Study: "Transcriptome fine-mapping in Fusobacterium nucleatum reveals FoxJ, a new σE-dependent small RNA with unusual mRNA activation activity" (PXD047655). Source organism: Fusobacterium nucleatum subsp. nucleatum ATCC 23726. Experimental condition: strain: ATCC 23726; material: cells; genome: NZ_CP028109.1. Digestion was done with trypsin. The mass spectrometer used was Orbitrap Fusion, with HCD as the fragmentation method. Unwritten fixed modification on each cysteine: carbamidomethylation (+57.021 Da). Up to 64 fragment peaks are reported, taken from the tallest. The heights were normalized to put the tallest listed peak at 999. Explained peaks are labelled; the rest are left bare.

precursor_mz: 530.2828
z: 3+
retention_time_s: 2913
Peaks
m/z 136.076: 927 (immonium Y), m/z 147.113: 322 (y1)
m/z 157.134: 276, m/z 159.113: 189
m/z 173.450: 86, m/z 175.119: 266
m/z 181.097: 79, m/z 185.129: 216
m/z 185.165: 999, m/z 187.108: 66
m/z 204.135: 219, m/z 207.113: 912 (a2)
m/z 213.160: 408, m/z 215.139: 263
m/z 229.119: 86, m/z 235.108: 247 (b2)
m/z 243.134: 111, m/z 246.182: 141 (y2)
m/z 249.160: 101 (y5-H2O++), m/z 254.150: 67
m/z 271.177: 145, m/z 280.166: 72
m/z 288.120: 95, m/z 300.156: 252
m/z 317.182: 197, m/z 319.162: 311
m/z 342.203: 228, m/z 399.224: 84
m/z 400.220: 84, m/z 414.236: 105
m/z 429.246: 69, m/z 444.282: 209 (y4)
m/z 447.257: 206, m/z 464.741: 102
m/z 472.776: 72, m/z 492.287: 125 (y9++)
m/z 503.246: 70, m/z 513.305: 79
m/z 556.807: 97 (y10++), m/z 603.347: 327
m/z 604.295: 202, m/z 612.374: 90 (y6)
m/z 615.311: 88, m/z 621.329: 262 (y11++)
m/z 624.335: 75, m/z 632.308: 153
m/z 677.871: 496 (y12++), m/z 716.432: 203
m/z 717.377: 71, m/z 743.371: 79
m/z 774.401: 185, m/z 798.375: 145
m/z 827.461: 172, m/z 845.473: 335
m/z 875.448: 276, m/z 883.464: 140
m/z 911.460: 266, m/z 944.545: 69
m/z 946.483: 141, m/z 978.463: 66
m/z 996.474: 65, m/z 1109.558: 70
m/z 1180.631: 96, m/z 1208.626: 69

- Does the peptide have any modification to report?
  No modification to report.

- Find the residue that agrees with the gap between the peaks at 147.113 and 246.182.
  Gap 99.069: valine (V), residue mass 99.068.

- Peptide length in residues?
  It has 14 residues.

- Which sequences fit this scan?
  AYLEESRQPAPTVK [very strong, 99%]

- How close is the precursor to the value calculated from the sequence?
  Calculation gives m/z 530.2825, hence an error of +0.6 ppm.

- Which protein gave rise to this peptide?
  Cell division protein FtsA (ftsA, D5RBA7), residues 377 to 390.

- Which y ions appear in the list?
  y1, y2, y4, y6, y9, y10, y11 and y12.

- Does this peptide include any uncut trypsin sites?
  Yes: after R7 (1 in all).